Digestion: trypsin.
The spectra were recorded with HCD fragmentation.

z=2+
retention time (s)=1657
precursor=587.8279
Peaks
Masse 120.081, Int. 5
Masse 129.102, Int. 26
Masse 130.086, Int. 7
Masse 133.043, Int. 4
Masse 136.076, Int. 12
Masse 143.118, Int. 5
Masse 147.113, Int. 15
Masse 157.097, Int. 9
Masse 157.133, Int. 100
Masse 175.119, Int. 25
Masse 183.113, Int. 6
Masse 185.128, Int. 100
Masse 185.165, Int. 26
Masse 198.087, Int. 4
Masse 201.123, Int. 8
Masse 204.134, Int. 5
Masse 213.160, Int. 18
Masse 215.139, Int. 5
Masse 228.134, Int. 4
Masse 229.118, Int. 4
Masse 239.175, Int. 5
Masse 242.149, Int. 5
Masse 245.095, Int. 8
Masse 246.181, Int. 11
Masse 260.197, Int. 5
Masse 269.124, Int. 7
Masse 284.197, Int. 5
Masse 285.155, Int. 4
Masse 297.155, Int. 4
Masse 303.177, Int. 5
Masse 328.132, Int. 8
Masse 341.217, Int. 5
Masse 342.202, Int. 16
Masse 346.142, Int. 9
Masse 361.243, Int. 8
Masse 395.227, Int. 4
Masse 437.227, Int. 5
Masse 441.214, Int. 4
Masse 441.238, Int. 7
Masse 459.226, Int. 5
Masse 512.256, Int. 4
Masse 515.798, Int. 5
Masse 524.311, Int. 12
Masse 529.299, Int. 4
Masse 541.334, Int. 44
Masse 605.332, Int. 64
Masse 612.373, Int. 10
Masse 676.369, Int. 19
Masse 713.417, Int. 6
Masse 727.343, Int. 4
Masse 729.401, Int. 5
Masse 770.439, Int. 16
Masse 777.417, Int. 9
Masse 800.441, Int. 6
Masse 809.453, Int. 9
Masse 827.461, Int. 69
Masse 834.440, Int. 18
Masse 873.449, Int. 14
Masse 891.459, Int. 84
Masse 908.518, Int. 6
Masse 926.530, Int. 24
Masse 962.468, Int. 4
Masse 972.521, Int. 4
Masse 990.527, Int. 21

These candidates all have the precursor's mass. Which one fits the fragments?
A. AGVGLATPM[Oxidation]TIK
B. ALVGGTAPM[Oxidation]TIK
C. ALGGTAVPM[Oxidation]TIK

B

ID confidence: 99%
Fragment ions: y1 = 147.113; y2 = 260.197; y3 = 361.243; y5 = 605.332; y6 = 676.369; y7 = 777.417; y8 = 834.440; y9 = 891.459; y10 = 990.527; b2 = 185.128; b3 = 284.197; b4 = 341.217; y1-H2O = 129.102; y1-NH3 = 130.086; y5-CH4SO = 541.334; y6-CH4SO = 612.373; y7-CH4SO = 713.417; y8-CH4SO = 770.439; y9-CH4SO = 827.461; y9-H2O = 873.449; y9-H2O++ = 437.227; y10-CH4SO = 926.530; y10-H2O = 972.521; a2 = 157.133; int. VG = 157.097; int. LV-CO = 185.165; int. LV = 213.160; int. TI = 215.139; int. PM[Oxidation] = 245.095; int. PM[Oxidation]T-H2O = 328.132; int. PM[Oxidation]T = 346.142; int. PM[Oxidation]TI = 459.226